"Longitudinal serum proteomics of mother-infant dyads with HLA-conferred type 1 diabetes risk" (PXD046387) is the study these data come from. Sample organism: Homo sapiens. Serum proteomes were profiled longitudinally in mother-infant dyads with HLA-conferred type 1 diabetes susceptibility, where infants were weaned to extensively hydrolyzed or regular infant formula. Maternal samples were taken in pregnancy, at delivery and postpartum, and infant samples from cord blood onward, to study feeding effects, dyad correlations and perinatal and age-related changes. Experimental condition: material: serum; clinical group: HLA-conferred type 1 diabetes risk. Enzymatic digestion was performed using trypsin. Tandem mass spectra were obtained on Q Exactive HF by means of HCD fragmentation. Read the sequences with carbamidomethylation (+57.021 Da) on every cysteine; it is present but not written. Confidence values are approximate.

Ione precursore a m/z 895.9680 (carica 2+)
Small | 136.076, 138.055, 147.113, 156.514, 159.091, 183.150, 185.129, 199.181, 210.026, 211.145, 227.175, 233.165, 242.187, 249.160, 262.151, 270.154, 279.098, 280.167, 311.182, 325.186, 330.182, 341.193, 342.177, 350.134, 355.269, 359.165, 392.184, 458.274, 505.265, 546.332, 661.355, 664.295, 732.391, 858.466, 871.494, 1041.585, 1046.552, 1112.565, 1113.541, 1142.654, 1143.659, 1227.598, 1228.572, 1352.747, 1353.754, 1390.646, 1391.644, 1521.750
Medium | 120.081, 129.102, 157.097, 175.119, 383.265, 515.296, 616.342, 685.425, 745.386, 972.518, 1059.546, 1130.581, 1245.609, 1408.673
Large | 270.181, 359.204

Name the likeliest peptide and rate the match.
#1 [Carbamyl]-LLIYDASNLETGVPSR [90%]

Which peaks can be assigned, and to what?
129.102 (a1), 136.076 (imm Y), 157.097 (b1), 175.119 (y1), 199.181 (int. LI-CO), 227.175 (int. LI), 242.187 (a2), 262.151 (y2), 270.181 (b2), 279.098 (int. YD), 341.193 (y3-H2O), 342.177 (y3-NH3), 350.134 (int. YDA), 355.269 (a3), 359.204 (y3), 383.265 (b3), 392.184 (int. IYD), 458.274 (y4), 505.265 (int. LIYD), 515.296 (y5), 546.332 (b4), 616.342 (y6), 661.355 (b5), 732.391 (b6), 745.386 (y7), 858.466 (y8), 972.518 (y9), 1046.552 (b9), 1059.546 (y10), 1112.565 (y11-H2O), 1130.581 (y11), 1227.598 (y12-H2O), 1228.572 (y12-NH3), 1245.609 (y12), 1391.644 (y13-NH3), 1408.673 (y13), 1521.750 (y14)